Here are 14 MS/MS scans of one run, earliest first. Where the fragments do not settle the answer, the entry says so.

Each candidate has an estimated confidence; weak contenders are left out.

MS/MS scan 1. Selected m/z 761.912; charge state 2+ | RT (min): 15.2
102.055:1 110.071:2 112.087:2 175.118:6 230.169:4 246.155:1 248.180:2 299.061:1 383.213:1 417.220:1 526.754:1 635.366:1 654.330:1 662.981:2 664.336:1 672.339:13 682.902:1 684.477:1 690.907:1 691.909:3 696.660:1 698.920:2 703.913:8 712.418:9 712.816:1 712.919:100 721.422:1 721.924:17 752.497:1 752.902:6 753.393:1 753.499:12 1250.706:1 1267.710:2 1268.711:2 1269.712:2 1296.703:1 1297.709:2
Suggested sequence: (tmt)-PK(tmt)S(ph)PGTGANR
Estimated confidence: 55%
Matched peaks: 112.087 = imm(R-NH3), 175.118 = y(1), 230.169 = cleaved tag, 417.220 = y(4), 654.330 = y(7)-H2O, 672.339 = y(7), 684.477 = b(2), 712.919 = parent-H3PO4²⁺, 752.902 = parent-H2O²⁺, 753.393 = parent-NH3²⁺, 753.499 = b(3)-H3PO4, 1250.706 = b(9)-H3PO4

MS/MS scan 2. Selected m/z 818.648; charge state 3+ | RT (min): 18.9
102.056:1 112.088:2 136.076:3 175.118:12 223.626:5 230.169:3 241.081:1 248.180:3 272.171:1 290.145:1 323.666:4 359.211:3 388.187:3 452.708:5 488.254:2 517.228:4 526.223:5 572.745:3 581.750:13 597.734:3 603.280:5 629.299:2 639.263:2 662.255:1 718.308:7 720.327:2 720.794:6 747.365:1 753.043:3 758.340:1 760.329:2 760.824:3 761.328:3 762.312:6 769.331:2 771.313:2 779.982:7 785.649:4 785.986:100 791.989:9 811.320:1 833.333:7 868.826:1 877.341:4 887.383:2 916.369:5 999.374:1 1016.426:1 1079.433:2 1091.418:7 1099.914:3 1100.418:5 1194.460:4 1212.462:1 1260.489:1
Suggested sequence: (tmt)-EEDDDT(ph)YDEEEEAERDR
Estimated confidence: 99%
Modified residues: a TMT 6/10/11-plex tag on the N-terminus and phosphorylation on T6 | Share of listed intensity explained: 78% | Taxon: Danio rerio
Matched peaks: 102.056 = imm(E), 112.088 = imm(R-NH3), 136.076 = imm(Y), 175.118 = y(1), 223.626 = y(3)²⁺, 230.169 = cleaved tag, 290.145 = y(2), 323.666 = y(5)²⁺, 359.211 = b(1), 388.187 = y(6)²⁺, 452.708 = y(7)²⁺, 488.254 = b(2), 517.228 = y(8)²⁺, 572.745 = y(9)-H2O²⁺, 581.750 = y(9)²⁺, 603.280 = b(3), 629.299 = y(5)-NH3, 639.263 = y(10)²⁺, 718.308 = b(4), 720.794 = y(11)²⁺, 758.340 = y(6)-NH3, 762.312 = y(12)-H3PO4²⁺, 785.986 = parent-H3PO4³⁺, 833.333 = b(5), 877.341 = y(14)-H3PO4²⁺, 887.383 = y(7)-NH3, 916.369 = b(6)-H3PO4, 999.374 = y(16)-H3PO4²⁺, 1016.426 = y(8)-NH3, 1079.433 = b(7)-H3PO4, 1091.418 = b(16)-H3PO4²⁺, 1194.460 = b(8)-H3PO4, 1260.489 = y(10)-NH3

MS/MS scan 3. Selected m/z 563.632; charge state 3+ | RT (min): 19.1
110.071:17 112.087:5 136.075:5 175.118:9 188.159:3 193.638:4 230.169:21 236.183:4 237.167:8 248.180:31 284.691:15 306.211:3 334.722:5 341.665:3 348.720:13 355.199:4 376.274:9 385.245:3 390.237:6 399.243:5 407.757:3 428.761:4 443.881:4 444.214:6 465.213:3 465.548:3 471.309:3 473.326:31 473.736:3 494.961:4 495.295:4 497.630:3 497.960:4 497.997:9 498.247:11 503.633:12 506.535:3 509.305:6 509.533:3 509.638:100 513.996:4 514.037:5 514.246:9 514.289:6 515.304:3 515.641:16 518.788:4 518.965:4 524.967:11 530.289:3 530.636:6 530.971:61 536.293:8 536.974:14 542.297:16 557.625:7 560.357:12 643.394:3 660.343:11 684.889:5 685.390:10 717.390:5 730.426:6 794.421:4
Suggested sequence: (tmt)-RIS(ph)QTSM(ox)SPK(tmt)
Estimated confidence: 99%
Modified residues: a TMT 6/10/11-plex tag on the N-terminus, phosphorylation on S3, oxidation on M7 and a TMT 6/10/11-plex tag on K10 | Share of listed intensity explained: 35% | Taxon: Danio rerio
Matched peaks: 112.087 = imm(R-NH3), 193.638 = b(1)²⁺, 230.169 = cleaved tag, 237.167 = y(2)²⁺, 284.691 = b(3)-H3PO4²⁺, 348.720 = b(4)-H3PO4²⁺, 376.274 = y(1), 399.243 = b(5)-H3PO4²⁺, 473.326 = y(2), 530.971 = parent-H3PO4³⁺, 542.297 = parent-CH4SO³⁺, 557.625 = parent-H2O³⁺, 560.357 = y(3), 643.394 = y(4)-CH4SO, 730.426 = y(5)-CH4SO

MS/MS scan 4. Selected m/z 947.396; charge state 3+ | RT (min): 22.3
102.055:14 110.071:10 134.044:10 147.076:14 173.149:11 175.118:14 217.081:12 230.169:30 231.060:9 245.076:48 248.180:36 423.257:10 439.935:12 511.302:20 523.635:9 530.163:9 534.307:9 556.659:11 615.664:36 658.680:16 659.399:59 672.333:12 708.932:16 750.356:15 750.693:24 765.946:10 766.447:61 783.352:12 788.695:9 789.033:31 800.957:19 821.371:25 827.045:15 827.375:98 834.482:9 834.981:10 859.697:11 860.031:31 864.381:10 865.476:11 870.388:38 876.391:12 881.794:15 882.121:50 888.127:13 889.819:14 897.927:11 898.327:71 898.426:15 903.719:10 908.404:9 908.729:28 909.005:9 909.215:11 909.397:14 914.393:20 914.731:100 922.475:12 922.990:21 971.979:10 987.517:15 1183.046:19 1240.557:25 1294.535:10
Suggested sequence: (tmt)-EK(tmt)EK(tmt)DVDS(ph)EDEC(cam)DDDED picked at isotope +1
Estimated confidence: 99%
Modified residues: a TMT 6/10/11-plex tag on the N-terminus, a TMT 6/10/11-plex tag on K2, a TMT 6/10/11-plex tag on K4, phosphorylation on S8 and carbamidomethylation on C12 | Share of listed intensity explained: 24% | Taxon: Danio rerio
Matched peaks: 102.055 = imm(E), 134.044 = y(1), 230.169 = cleaved tag, 245.076 = y(2)-H2O, 423.257 = b(3)²⁺, 659.399 = b(5)²⁺, 708.932 = b(6)²⁺, 766.447 = b(7)²⁺, 800.957 = b(8)-H3PO4²⁺, 865.476 = b(9)-H3PO4²⁺, 922.990 = b(10)-H3PO4²⁺, 971.979 = b(10)²⁺, 987.517 = b(11)-H3PO4²⁺

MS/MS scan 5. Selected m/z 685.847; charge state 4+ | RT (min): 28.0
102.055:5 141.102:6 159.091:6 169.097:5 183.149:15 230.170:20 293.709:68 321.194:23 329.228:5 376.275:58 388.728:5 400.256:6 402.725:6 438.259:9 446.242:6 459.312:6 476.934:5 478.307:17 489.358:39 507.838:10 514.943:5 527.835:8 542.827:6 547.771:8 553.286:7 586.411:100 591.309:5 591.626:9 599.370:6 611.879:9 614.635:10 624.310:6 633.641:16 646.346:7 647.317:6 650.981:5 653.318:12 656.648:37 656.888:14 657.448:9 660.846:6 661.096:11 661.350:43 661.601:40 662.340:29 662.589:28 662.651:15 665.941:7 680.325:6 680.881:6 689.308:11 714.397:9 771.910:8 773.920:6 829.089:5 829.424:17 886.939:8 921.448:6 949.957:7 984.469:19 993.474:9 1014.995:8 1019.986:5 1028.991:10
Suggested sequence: (tmt)-RK(tmt)PDEIN(deam)DDDDS(ph)GSAPLK(tmt)
Estimated confidence: 90%
Modified residues: a TMT 6/10/11-plex tag on the N-terminus, a TMT 6/10/11-plex tag on K2, deamidation on N7, phosphorylation on S12 and a TMT 6/10/11-plex tag on K18 | Share of listed intensity explained: 59% | Taxon: Danio rerio
Matched peaks: 102.055 = imm(E), 141.102 = int(AP-CO), 169.097 = int(AP), 230.170 = cleaved tag, 293.709 = y(3)²⁺, 329.228 = y(4)²⁺, 376.275 = y(1), 438.259 = b(7)³⁺, 478.307 = b(4)²⁺, 489.358 = y(2), 514.943 = b(9)³⁺, 542.827 = b(5)²⁺, 553.286 = b(10)³⁺, 586.411 = y(3), 591.626 = b(11)³⁺, 599.370 = b(6)²⁺, 656.888 = b(7)²⁺, 657.448 = y(4), 661.350 = parent-H3PO4⁴⁺, 661.601 = parent-H3PO4⁴⁺ isotope, 714.397 = b(8)²⁺, 771.910 = b(9)²⁺, 829.424 = b(10)²⁺, 886.939 = b(11)²⁺, 921.448 = b(12)-H3PO4²⁺, 949.957 = b(13)-H3PO4²⁺, 993.474 = b(14)-H3PO4²⁺, 1028.991 = b(15)-H3PO4²⁺

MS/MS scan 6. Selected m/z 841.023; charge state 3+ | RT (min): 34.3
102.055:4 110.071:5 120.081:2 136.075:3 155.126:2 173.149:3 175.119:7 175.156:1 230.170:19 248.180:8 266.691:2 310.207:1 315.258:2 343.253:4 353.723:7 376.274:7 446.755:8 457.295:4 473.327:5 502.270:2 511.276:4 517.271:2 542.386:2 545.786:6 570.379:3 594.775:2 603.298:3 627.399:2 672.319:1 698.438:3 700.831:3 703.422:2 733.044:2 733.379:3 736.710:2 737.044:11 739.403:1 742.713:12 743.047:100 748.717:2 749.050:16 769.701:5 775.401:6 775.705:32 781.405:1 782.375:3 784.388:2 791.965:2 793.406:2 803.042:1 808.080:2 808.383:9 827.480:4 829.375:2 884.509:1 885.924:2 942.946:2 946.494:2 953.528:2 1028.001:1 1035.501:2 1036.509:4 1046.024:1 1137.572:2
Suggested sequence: (tmt)-LNIGAEGS(ph)S(ph)DS(ph)EGESSK(tmt)R
Estimated confidence: 90%
Other contenders: (tmt)-LNIGAEGS(ph)S(ph)DSEGES(ph)SK(tmt)R (5%)
Modified residues: a TMT 6/10/11-plex tag on the N-terminus, phosphorylation on S8, phosphorylation on S9, phosphorylation on S11 and a TMT 6/10/11-plex tag on K17 | Share of listed intensity explained: 25% | Taxon: Danio rerio
Matched peaks (first sequence): 102.055 = imm(E), 175.119 = y(1), 230.170 = cleaved tag, 266.691 = y(2)²⁺, 310.207 = y(3)²⁺, 315.258 = a(1), 343.253 = b(1), 353.723 = y(4)²⁺, 446.755 = y(6)²⁺, 457.295 = b(2), 502.270 = y(7)-H2O²⁺, 511.276 = y(7)²⁺, 542.386 = a(3), 545.786 = y(8)-H3PO4²⁺, 570.379 = b(3), 594.775 = y(8)²⁺, 603.298 = y(9)-H3PO4²⁺, 627.399 = b(4), 698.438 = b(5), 827.480 = b(6), 884.509 = b(7), 953.528 = b(8)-H3PO4

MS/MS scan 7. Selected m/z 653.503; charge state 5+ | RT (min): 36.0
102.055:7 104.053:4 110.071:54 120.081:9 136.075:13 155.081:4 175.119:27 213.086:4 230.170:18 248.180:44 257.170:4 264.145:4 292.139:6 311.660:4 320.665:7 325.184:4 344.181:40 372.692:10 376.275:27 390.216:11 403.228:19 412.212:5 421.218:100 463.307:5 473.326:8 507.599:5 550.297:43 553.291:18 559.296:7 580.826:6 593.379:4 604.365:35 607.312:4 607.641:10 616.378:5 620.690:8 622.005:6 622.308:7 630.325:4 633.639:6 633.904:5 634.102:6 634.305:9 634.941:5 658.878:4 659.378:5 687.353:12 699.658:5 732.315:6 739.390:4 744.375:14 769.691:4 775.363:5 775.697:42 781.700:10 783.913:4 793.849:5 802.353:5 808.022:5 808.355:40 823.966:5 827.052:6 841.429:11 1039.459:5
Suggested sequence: none found

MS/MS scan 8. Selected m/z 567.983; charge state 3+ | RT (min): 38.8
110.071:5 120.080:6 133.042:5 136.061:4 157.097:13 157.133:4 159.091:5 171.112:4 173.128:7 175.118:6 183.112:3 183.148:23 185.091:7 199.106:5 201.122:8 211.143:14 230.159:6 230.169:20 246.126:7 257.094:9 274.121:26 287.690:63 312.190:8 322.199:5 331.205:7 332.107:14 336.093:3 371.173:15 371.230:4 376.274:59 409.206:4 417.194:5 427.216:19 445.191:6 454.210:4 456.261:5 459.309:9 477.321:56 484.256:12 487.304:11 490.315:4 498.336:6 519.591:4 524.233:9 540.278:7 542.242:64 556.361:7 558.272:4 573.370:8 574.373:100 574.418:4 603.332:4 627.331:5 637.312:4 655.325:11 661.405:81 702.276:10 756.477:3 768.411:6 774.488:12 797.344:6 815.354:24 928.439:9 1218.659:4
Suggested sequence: IC(cam)PITDDIISPTK(tmt)
Estimated confidence: 99%
Modified residues: carbamidomethylation on C2 and a TMT 6/10/11-plex tag on K13 | Share of listed intensity explained: 83% | Taxon: Danio rerio
Matched peaks: 133.042 = imm(C(cam)), 157.097 = int(SP-CO), 171.112 = int(PT-CO), 173.128 = int(IS-CO), 183.112 = int(IS-H2O), 183.148 = int(PI-CO), 185.091 = int(SP), 199.106 = int(PT), 201.122 = int(IS), 211.143 = int(PI), 230.159 = y(2)-H2O²⁺, 230.169 = cleaved tag, 246.126 = a(2), 274.121 = b(2), 287.690 = y(3)²⁺, 312.190 = int(PIT), 322.199 = y(4)-H2O²⁺, 331.205 = y(4)²⁺, 332.107 = int(TDD), 371.173 = b(3), 376.274 = y(1), 427.216 = int(PITD), 445.191 = int(ITDD), 456.261 = a(4), 459.309 = y(2)-H2O, 477.321 = y(2), 484.256 = b(4), 542.242 = int(PITDD), 556.361 = y(3)-H2O, 574.373 = y(3), 655.325 = int(PITDDI), 661.405 = y(4), 756.477 = y(5)-H2O, 774.488 = y(5), 797.344 = b(7)-H2O, 815.354 = b(7), 928.439 = b(8)

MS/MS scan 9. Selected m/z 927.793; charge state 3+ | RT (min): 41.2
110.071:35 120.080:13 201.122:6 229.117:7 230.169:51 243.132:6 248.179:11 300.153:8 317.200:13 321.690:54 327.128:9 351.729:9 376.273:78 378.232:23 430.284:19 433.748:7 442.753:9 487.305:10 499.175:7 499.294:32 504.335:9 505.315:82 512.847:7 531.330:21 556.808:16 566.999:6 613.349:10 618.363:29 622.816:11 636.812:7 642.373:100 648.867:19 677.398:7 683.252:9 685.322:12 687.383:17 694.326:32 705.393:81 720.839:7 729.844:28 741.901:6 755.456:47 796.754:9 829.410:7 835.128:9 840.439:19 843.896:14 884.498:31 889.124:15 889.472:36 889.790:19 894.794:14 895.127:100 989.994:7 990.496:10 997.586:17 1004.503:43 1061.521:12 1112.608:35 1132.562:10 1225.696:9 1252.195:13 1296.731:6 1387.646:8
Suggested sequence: (tmt)-SLTSSPSN(deam)GAS(ph)ADALDLELHEK(tmt)
Estimated confidence: 90%
Modified residues: a TMT 6/10/11-plex tag on the N-terminus, deamidation on N8, phosphorylation on S11 and a TMT 6/10/11-plex tag on K22 | Share of listed intensity explained: 80% | Taxon: Danio rerio
Matched peaks: 110.071 = imm(H), 201.122 = int(LD-CO), 229.117 = int(LD), 230.169 = cleaved tag, 243.132 = int(LE), 300.153 = int(DAL), 317.200 = b(1), 321.690 = y(3)²⁺, 376.273 = y(1), 378.232 = y(4)²⁺, 430.284 = b(2), 433.748 = y(5)-H2O²⁺, 442.753 = y(5)²⁺, 487.305 = y(2)-H2O, 499.294 = y(6)²⁺, 505.315 = y(2), 531.330 = b(3), 556.808 = y(7)²⁺, 613.349 = y(8)²⁺, 618.363 = b(4), 642.373 = y(3), 648.867 = y(9)²⁺, 677.398 = a(5), 687.383 = b(5)-H2O, 705.393 = b(5), 741.901 = y(11)²⁺, 755.456 = y(4), 840.439 = y(14)-H3PO4²⁺, 884.498 = y(5), 889.472 = b(7), 895.127 = parent-H3PO4³⁺, 989.994 = y(17)-H3PO4²⁺, 990.496 = y(17)-H3PO4²⁺ isotope, 997.586 = y(6), 1004.503 = b(8), 1061.521 = b(9), 1112.608 = y(7), 1132.562 = b(10), 1225.696 = y(8), 1296.731 = y(9), 1387.646 = b(13)-H3PO4

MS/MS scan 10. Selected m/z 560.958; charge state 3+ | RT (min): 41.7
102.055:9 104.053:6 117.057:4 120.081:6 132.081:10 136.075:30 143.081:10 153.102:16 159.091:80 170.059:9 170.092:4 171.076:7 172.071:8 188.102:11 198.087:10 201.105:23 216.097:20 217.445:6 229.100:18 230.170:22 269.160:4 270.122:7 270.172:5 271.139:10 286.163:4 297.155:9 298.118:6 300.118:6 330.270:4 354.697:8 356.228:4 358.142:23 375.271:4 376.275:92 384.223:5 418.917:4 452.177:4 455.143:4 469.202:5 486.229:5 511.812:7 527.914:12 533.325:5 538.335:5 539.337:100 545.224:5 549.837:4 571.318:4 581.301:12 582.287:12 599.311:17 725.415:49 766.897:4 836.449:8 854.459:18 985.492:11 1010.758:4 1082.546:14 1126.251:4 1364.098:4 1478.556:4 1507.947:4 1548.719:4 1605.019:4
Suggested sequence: NTVGNIPMEWYK(tmt)
Estimated confidence: 99%
Modified residues: a TMT 6/10/11-plex tag on K12 | Share of listed intensity explained: 77% | Taxon: Danio rerio
Matched peaks: 102.055 = imm(E), 104.053 = imm(M), 136.075 = imm(Y), 159.091 = imm(W), 172.071 = int(GN), 188.102 = a(2), 198.087 = b(2)-H2O, 201.105 = int(PM-CO), 216.097 = b(2), 229.100 = int(PM), 230.170 = cleaved tag, 270.172 = y(2)²⁺, 271.139 = int(VGN), 297.155 = b(3)-H2O, 354.697 = y(3)-NH3²⁺, 358.142 = int(PME), 376.275 = y(1), 384.223 = int(VGNI), 469.202 = b(5)-NH3, 486.229 = b(5), 539.337 = y(2), 571.318 = a(6), 581.301 = b(6)-H2O, 582.287 = b(6)-NH3, 599.311 = b(6), 725.415 = y(3), 836.449 = y(4)-H2O, 854.459 = y(4), 985.492 = y(5), 1082.546 = y(6)

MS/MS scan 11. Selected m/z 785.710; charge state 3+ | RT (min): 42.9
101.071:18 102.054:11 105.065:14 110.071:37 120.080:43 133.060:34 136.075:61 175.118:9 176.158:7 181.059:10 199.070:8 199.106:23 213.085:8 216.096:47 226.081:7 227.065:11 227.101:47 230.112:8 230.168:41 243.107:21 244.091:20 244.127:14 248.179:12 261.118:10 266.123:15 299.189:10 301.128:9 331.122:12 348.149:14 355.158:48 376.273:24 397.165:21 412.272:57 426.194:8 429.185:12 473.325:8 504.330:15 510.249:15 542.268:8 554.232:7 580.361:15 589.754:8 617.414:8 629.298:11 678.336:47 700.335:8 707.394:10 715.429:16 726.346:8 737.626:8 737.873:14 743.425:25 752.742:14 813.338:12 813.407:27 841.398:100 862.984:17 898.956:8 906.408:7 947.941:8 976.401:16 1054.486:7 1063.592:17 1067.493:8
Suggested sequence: (tmt)-S(ph)LPAYPEQASLYHQISQN
Estimated confidence: 99%
Modified residues: a TMT 6/10/11-plex tag on the N-terminus and phosphorylation on S1 | Share of listed intensity explained: 69% | Taxon: Danio rerio
Matched peaks: 101.071 = imm(Q), 102.054 = imm(E), 110.071 = imm(H), 133.060 = y(1), 136.075 = imm(Y), 199.106 = int(PE-CO), 216.096 = int(SQ), 227.101 = int(PE), 230.168 = cleaved tag, 243.107 = y(2)-H2O, 244.091 = y(2)-NH3, 261.118 = y(2), 266.123 = int(HQ), 301.128 = int(YH), 331.122 = y(3)-NH3, 348.149 = y(3), 355.158 = int(PEQ), 397.165 = b(1), 412.272 = b(2)-H3PO4, 426.194 = int(PEQA), 429.185 = int(YHQ), 510.249 = b(2), 542.268 = int(LYHQ), 580.361 = b(4)-H3PO4, 678.336 = b(4), 700.335 = y(12)-H2O²⁺, 726.346 = y(6), 743.425 = b(5)-H3PO4, 813.407 = a(5), 841.398 = b(5), 898.956 = b(14)-H3PO4²⁺, 947.941 = b(14)²⁺, 1067.493 = b(7)

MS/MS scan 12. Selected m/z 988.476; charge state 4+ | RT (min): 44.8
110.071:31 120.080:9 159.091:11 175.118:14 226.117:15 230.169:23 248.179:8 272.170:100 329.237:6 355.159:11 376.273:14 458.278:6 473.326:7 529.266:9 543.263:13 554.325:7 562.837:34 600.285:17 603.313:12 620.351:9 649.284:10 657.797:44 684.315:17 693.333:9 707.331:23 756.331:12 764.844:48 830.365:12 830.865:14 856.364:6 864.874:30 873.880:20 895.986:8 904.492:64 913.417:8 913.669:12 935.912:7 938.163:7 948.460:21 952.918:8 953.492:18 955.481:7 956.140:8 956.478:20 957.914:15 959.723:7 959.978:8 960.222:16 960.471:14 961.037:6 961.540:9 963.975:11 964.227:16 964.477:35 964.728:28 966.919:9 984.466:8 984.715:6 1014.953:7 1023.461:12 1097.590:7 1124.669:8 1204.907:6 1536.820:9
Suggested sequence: (tmt)-VEMGTSNHNDVDMSWIPQETLN(deam)QINK(tmt)AS(ph)PR
Estimated confidence: 90%
Modified residues: a TMT 6/10/11-plex tag on the N-terminus, deamidation on N22, a TMT 6/10/11-plex tag on K26 and phosphorylation on S28 | Share of listed intensity explained: 74% | Taxon: Danio rerio
Matched peaks: 110.071 = imm(H), 159.091 = imm(W), 175.118 = y(1), 226.117 = int(PQ), 230.169 = cleaved tag, 272.170 = y(2), 329.237 = b(1), 355.159 = int(PQE), 458.278 = b(2), 543.263 = b(8)²⁺, 562.837 = y(8)-H3PO4²⁺, 600.285 = b(9)²⁺, 603.313 = y(8)-NH3²⁺, 620.351 = y(9)-H3PO4²⁺, 649.284 = b(10)-NH3²⁺, 657.797 = b(10)²⁺, 684.315 = int(PQETLN(deam)), 707.331 = b(11)²⁺, 756.331 = b(12)-NH3²⁺, 764.844 = b(12)²⁺, 830.365 = b(13)²⁺, 830.865 = b(13)²⁺ isotope, 864.874 = b(14)-H2O²⁺, 873.880 = b(14)²⁺, 904.492 = y(14)-H3PO4²⁺, 948.460 = b(7), 957.914 = b(15)-H2O²⁺, 961.037 = y(15)-H3PO4²⁺, 961.540 = y(15)-H3PO4²⁺ isotope, 963.975 = parent-H3PO4⁴⁺, 964.227 = parent-H3PO4⁴⁺ isotope, 964.477 = y(6)-NH3, 966.919 = b(15)²⁺, 1014.953 = b(16)-NH3²⁺, 1023.461 = b(16)²⁺, 1097.590 = y(17)-H3PO4²⁺, 1124.669 = y(8)-H3PO4

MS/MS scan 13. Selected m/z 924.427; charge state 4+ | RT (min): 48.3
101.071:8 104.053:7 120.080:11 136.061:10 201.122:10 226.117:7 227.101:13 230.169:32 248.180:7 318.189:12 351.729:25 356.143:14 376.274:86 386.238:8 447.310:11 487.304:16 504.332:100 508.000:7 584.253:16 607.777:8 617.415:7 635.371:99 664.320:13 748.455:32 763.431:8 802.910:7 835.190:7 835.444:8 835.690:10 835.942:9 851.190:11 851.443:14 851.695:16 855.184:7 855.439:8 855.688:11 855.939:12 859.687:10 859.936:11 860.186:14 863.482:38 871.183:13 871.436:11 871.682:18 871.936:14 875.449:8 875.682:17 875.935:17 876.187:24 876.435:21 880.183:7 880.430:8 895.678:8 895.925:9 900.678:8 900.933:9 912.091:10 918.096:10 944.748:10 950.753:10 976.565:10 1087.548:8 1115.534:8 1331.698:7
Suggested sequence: (tmt)-K(tmt)NSM(ox)ES(ph)IS(ph)SVDRDLS(ph)PEEIDIMQK(tmt)
Estimated confidence: 15%
Other contenders: (tmt)-K(tmt)NSM(ox)ES(ph)ISS(ph)VDRDLS(ph)PEEIDIMQK(tmt) (15%); (tmt)-K(tmt)NSM(ox)ESIS(ph)S(ph)VDRDLS(ph)PEEIDIMQK(tmt) (10%); (tmt)-K(tmt)NS(ph)M(ox)ESIS(ph)SVDRDLS(ph)PEEIDIMQK(tmt) (10%)
Matched peaks (first sequence): 101.071 = imm(Q), 104.053 = imm(M), 227.101 = int(PE), 230.169 = cleaved tag, 318.189 = y(3)²⁺, 356.143 = int(PEE), 376.274 = y(1), 386.238 = b(3)-NH3²⁺, 487.304 = y(2)-NH3, 504.332 = y(2), 584.253 = int(PEEID), 607.777 = b(6)-NH3²⁺, 635.371 = y(3), 664.320 = b(7)-NH3²⁺, 748.455 = y(4), 863.482 = y(5), 944.748 = b(19)³⁺, 976.565 = y(6), 1331.698 = y(9)

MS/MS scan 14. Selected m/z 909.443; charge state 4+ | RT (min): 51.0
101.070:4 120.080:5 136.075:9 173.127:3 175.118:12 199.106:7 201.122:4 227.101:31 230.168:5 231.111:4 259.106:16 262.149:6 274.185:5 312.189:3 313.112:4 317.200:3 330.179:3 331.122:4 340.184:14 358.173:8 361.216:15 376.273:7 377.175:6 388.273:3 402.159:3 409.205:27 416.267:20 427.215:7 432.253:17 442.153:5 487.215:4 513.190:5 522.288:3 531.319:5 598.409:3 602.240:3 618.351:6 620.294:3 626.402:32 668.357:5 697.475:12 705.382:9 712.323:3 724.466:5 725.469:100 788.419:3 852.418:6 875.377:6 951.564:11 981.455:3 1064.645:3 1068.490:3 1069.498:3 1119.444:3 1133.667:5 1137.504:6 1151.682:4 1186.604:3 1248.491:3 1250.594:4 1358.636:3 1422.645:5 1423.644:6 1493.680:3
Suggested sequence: (tmt)-SVPLVPELSLQNSQASYAGDLS(ph)SEM(ox)SSVASVR picked at isotope +1
Estimated confidence: 70%
Other contenders: (tmt)-SVPLVPELSLQN(deam)SQASYAGDLS(ph)SEM(ox)SSVASVR (15%)
Matched peaks (first sequence): 101.070 = imm(Q), 136.075 = imm(Y), 173.127 = int(LS-CO), 175.118 = y(1), 199.106 = int(PE-CO), 201.122 = int(LS), 227.101 = int(PE), 230.168 = cleaved tag, 274.185 = y(2), 317.200 = b(1), 340.184 = int(PEL), 361.216 = y(3), 388.273 = a(2), 416.267 = b(2), 427.215 = int(PELS), 432.253 = y(4), 531.319 = y(5), 598.409 = a(4), 618.351 = y(6), 626.402 = b(4), 668.357 = int(PELSLQ), 697.475 = a(5), 705.382 = y(7), 725.469 = b(5), 788.419 = y(8)-CH4SO, 852.418 = y(8), 951.564 = b(7), 981.455 = y(9), 1064.645 = b(8), 1068.490 = y(10), 1069.498 = y(10) isotope, 1133.667 = b(9)-H2O, 1137.504 = y(11)-H3PO4, 1151.682 = b(9), 1250.594 = y(12)-H3PO4, 1422.645 = y(14)-H3PO4, 1423.644 = y(14)-H3PO4 isotope, 1493.680 = y(15)-H3PO4

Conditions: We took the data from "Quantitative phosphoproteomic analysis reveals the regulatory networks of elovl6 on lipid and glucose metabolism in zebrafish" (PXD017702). The analysed material came from Danio rerio. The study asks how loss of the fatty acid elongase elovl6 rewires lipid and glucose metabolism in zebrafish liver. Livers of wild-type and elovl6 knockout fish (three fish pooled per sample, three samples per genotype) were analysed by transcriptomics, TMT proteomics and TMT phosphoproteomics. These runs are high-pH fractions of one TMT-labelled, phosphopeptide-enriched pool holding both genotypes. The sample: material: liver; extract: IMAC phosphopeptide enrichment; tmt mix: wild type and elovl6 knockout livers. Proteins were subjected to digestion with trypsin. Precursors were fragmented using HCD; instrument: Q Exactive Plus.